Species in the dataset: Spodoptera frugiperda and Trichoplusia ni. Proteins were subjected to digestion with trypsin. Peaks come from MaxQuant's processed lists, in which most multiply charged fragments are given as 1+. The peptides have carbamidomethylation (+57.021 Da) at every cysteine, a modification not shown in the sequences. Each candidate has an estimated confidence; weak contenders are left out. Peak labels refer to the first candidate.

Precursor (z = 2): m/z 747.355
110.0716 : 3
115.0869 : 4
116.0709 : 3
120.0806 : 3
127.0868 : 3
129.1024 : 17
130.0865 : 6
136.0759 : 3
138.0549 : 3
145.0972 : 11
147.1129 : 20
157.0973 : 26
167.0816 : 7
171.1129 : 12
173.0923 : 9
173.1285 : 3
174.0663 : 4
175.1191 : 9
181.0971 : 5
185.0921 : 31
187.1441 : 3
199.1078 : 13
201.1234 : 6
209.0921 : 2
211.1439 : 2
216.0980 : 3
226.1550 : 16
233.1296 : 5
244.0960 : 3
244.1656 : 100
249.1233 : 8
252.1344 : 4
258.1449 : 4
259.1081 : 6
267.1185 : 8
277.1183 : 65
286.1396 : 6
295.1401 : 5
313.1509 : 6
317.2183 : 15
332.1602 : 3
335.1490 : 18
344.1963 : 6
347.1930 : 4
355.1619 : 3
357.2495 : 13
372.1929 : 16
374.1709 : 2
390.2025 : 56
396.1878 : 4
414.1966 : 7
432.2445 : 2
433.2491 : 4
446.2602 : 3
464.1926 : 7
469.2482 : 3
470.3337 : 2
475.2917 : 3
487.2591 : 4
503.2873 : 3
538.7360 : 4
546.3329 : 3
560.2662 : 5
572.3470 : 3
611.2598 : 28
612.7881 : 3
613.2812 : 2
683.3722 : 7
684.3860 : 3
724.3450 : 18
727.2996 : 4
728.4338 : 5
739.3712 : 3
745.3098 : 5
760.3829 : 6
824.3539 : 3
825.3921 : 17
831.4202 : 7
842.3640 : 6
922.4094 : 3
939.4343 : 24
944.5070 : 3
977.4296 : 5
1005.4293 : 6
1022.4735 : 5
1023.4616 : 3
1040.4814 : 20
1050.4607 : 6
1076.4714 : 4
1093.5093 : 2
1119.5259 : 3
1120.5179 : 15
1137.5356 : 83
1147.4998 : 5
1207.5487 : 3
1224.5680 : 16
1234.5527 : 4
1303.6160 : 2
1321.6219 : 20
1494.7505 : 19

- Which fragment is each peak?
  - imm. F, 120.08
- a2, 145.10
- b2, 173.09
- y1, 175.12
- b3-18, 252.13
- TPS internal, 286.14
- PTN-18 internal, 295.14
- PTN internal, 313.15
- y2, 335.15
- IFE-18 internal, 372.19
- IFE internal, 390.20
- PTNT internal, 414.20
- y3, 464.19
- y9-18^2, 560.27
- y4, 611.26
- y10^2, 612.79
- y5, 724.35
- y6, 825.39
- y7-17, 922.41
- y7, 939.43
- y8-18, 1022.47
- y8-17, 1023.46
- y8, 1040.48
- y9-18, 1119.53
- y9-17, 1120.52
- y9, 1137.54
- y10-17, 1207.55
- y10, 1224.57
- y11-18, 1303.62
- y11, 1321.62

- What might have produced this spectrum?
  ATPSPTNTIFECR (0.99)

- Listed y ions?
  y1, y2, y3, y4, y5, y6, y7, y8, y9, y10 and y11.

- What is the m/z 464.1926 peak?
  Peak at m/z 464.1926, assigned y3: the last 3 residues (ECR), charge 1+.